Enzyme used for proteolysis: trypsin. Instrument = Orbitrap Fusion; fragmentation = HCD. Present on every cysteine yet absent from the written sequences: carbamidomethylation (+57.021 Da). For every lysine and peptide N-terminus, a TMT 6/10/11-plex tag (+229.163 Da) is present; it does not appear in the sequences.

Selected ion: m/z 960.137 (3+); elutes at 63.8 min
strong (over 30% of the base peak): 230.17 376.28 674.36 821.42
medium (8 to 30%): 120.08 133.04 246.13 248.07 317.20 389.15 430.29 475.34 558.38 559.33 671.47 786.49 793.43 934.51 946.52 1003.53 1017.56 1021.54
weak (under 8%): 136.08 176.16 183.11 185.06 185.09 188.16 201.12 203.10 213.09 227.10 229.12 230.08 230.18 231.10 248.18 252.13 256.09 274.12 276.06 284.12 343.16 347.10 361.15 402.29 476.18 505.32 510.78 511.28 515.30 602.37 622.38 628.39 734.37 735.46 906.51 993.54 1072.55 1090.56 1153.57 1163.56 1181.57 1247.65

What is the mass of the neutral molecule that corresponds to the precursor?
The value is 2877.389 Da, the product of (m/z − 1.00728) and 3.

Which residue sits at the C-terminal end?
Lysine, symbol K.

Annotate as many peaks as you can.
y1 +K: 376.28
y2 +V: 475.34
y3 +M[+15.9949]: 622.38
y4 +I: 735.46
b1 +S: 317.20
b2 +I: 430.29
b3 +E: 559.33
b4 +D: 674.36
b5 +F: 821.42
b6 +L: 934.51
b7 +S: 1021.54
b8 +C: 1181.57
y3-64: 558.38
y4-64: 671.47
y5-64: 786.49
y6-64: 946.52
y7-64: 1017.56
y9-64: 1247.65
b7-18: 1003.53
b8-18: 1163.56
a2: 402.29
a5: 793.43
a6: 906.51
a7: 993.54
a8: 1153.57
int(LS-18): 183.11
int(LS): 201.12
int(TE-28): 203.10
int(TE-18): 213.09
int(LD): 229.12
int(TE): 231.10
int(CL-28): 246.13
int(SC): 248.07
int(CL): 274.12
int(CD): 276.06
int(ACD): 347.10
int(LSC): 361.15
int(CLD): 389.15
int(SCLD): 476.18
imm. F: 120.08
imm. C(cam): 133.04
whole tag: 230.17

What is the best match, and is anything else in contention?
SIEDFLSCLDSATEACDIM[+15.9949]VK 99%